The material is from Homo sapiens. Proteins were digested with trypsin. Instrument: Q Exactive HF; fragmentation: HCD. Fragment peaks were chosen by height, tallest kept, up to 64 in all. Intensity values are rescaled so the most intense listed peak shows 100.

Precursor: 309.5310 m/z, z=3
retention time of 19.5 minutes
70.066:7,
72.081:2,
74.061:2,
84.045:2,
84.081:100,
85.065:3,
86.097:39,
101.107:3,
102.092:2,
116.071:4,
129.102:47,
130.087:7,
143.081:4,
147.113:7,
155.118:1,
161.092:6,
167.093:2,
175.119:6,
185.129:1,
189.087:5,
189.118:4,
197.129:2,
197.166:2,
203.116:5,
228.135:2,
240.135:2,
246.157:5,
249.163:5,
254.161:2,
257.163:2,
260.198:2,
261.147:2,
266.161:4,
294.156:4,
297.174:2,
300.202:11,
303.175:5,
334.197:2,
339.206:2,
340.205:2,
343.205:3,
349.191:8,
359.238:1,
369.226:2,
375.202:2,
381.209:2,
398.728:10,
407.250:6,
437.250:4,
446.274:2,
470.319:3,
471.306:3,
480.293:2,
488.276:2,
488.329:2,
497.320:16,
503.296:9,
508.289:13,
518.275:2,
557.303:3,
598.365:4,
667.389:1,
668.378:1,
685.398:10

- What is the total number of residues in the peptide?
  The peptide has 8 residues.

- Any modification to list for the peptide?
  No modification to report.

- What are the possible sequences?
  LKSTPRPK (0.99)

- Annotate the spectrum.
  y1: 147.113
y1++: 74.061
y4: 497.320
y4++: 249.163
y5: 598.365
y6: 685.398
y6++: 343.205
y7++: 407.250
y1-H2O: 129.102
y1-NH3: 130.087
y4-NH3: 480.293
y6-H2O: 667.389
y6-NH3: 668.378
y6-H2O++: 334.197
imm P: 70.066
imm K-NH3: 84.081
imm L/I: 86.097
imm K: 101.107

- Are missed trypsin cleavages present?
  1 in total, after K2.

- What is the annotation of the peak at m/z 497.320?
  Peak at m/z 497.320, assigned y4: the last 4 residues (PRPK), charge 1+.

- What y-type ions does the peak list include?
  y1, y4, y5, y6 and y7.